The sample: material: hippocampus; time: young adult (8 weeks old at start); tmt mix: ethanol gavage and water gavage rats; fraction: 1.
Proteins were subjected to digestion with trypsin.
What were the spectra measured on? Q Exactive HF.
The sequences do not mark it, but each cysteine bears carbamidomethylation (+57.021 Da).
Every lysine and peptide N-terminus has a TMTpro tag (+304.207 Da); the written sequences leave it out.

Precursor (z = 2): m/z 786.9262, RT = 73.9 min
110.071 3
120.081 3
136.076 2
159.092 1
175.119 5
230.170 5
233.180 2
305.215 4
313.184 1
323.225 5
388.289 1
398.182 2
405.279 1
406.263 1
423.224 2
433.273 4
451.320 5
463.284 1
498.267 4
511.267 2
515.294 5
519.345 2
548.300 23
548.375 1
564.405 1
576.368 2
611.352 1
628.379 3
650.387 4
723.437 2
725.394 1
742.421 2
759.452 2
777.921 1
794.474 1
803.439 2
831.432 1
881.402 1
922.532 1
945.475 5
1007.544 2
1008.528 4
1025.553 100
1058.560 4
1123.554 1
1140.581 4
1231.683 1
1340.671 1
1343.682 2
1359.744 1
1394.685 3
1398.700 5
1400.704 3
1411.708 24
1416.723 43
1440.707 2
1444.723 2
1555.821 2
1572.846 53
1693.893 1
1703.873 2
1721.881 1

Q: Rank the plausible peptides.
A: QDPWNLPSGVR
Est. probability: 0.99
Also possible: none in contention

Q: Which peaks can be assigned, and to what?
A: 1025.553 y9; 1572.846 precursor; 548.300 b2; 515.294 y5; 945.475 b5; 175.119 y1; 498.267 y5-NH3; 1058.560 b6; 433.273 b1; 1008.528 y9-NH3; 1140.581 y10; 305.215 cleaved tag; 628.379 y6; 398.182 internal PWN; 742.421 y7; 1007.544 y9-H2O; 511.267 internal PWNL; 803.439 a4; 831.432 b4; 725.394 y7-NH3; 777.921 precursor-H2O^2; 405.279 a1; 159.092 imm. W; 1123.554 y10-NH3; 611.352 y6-NH3

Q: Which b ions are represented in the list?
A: b1, b2, b4, b5 and b6.

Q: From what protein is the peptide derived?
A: Phosphatidylinositol-3,4,5-trisphosphate-dependent Rac exchange factor 2 (Prex2, A0ABK0L6V7), residues 1212 to 1222.

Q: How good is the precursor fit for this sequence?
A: Expected m/z 786.9263; deviation -0.1 ppm.